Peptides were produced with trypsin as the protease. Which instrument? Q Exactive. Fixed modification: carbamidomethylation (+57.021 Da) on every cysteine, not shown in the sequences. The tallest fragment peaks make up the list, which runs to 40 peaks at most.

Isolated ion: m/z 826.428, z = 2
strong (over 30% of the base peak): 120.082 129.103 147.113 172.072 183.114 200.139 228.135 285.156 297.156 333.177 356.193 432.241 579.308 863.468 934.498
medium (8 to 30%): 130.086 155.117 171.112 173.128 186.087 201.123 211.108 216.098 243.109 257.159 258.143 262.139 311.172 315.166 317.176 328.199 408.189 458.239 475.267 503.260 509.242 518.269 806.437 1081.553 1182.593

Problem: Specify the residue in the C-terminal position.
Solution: Lysine [K].

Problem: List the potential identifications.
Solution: IGNANTFAGGGLFVADK
Estimated probability: 0.99
Also possible: n/a

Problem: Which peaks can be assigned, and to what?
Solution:
ion	m/z
F immonium	120.082
y_1-H2O	129.103
y_1-NH3	130.086
y_1	147.113
b_2	171.112
internal GN	172.072
internal NA	186.087
internal NT	216.098
internal GGL	228.135
internal GNA	243.109
a_3	257.159
y_2	262.139
b_3	285.156
y_3-H2O	315.166
a_4	328.199
y_3	333.177
b_4	356.193
y_4	432.241
y_5	579.308
y_8	806.437
y_9	863.468
y_10	934.498
y_11	1081.553
y_12	1182.593

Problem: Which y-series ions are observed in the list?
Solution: y1, y2, y3, y4, y5, y8, y9, y10, y11 and y12.

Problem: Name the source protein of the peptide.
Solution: Uncharacterized protein (TPE_1749, S6A0K1, Treponema pedis), residues 70 to 86.

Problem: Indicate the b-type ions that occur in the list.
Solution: b2, b3 and b4.